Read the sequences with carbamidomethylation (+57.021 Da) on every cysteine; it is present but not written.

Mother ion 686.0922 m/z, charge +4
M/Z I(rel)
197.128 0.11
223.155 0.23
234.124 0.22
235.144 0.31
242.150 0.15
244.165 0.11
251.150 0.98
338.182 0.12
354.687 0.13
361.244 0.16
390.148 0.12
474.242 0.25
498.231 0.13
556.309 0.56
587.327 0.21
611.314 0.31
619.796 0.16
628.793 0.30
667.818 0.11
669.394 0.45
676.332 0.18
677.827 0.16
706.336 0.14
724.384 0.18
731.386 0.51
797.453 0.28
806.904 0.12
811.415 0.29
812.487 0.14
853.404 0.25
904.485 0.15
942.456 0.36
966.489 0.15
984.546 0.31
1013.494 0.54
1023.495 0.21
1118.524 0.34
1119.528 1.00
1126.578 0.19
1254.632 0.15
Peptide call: KENALIQMSDGTQAQLAMSHLNGQR
Estimated probability: 0.90
Formula: C112H189N37O39S2
Monoisotopic mass: 2740.3385 Da
Error: +0.4 ppm
Intensity explained: 33%
Bond coverage: 11 of 24
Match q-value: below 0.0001
From protein: Polypyrimidine tract binding protein 1a (ptbp1a, A0A8C4GDF7)
Residues: 421-445
Taxon: Dicentrarchus labrax
Order not shown by the fragments: K1-L5, M8-A14, N22-R25
Fragment ions: int(SHL) (338.182); y4 (474.242); b5 (556.309); y5 (587.327); b6 (669.394); y6 (724.384); b7 (797.453); y7 (811.415); y8 (942.456); y9 (1013.494); y10 (1126.578); y11 (1254.632)

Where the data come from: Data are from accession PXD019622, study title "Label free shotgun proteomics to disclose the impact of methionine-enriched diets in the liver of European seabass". The sample was taken from Dicentrarchus labrax. Recorded for this sample: material: liver; time: 85 days of feeding. Digestion enzyme: trypsin. MS used: Q Exactive.